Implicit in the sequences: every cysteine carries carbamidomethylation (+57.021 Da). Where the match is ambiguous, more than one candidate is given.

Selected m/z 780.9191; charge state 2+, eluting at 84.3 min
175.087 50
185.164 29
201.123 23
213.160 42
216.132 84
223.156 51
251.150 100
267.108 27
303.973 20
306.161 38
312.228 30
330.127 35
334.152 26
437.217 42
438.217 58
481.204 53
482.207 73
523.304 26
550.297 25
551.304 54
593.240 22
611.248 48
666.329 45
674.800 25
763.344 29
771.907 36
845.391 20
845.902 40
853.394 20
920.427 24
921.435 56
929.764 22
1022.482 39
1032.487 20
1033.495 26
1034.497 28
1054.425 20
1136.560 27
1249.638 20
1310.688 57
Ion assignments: 251.150 is b2; 216.132 is y2-H2O; 1310.688 is y12; 223.156 is a2; 771.907 is prec-H2O++
Peptide call: HLTVEELFGTSLSK
Estimated confidence: possible, 60%
Precursor neutral mass: 1559.824 Da

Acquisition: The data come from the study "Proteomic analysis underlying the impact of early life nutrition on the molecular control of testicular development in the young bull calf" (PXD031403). Taxon: Bos taurus. Proteolysis: trypsin. Acquisition details: instrument Q Exactive, fragmentation HCD.